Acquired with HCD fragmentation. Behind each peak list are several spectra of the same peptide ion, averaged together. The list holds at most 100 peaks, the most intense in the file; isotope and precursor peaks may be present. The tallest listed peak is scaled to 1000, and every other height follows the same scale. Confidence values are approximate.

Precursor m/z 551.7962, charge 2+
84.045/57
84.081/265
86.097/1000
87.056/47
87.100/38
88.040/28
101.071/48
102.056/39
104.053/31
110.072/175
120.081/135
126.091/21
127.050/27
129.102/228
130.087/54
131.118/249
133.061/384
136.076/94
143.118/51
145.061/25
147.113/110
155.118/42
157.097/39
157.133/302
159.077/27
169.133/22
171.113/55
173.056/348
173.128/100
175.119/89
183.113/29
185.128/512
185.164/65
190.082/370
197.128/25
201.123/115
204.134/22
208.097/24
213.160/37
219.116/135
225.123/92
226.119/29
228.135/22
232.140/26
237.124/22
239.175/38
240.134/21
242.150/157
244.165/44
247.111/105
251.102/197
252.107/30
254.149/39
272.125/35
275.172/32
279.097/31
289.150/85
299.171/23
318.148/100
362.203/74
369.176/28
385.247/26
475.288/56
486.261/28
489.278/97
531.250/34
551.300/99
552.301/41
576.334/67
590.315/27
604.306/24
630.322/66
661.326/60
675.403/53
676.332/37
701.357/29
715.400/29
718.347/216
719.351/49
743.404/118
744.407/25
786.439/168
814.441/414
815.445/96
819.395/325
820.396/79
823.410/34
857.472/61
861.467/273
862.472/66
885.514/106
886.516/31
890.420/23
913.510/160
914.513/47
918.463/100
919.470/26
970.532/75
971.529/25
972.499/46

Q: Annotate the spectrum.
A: y1 +N = 133.061, y2 +G = 190.082, y3 +V = 289.150, b5 = 531.250, b6 +V = 630.322, b7 +L = 743.404, b8 +A = 814.441, b9 +V = 913.510, b10 +G = 970.532, y2-NH3 = 173.056, y3-NH3 = 272.125, a7 = 715.400, a8 = 786.439, a9 = 885.514, int. AVG = 228.135, immonium E-H2O = 84.045, immonium L/I = 86.097, immonium N = 87.056, immonium E = 102.056, immonium L/I+i = 87.100, b7+i = 744.407, b8+i = 815.445, a9+i = 886.516, b9+i = 914.513, b10+i = 971.529

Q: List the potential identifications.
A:
#1 STRGEVLAVGN	99%

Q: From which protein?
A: Co-chaperonin GroES (groES, P0A6F9), residues 35 to 45.

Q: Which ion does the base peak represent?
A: m/z 86.097 is labelled immonium L/I, which refers to the immonium ion of leucine or isoleucine.

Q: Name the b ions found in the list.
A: b5, b6, b7, b8, b9 and b10.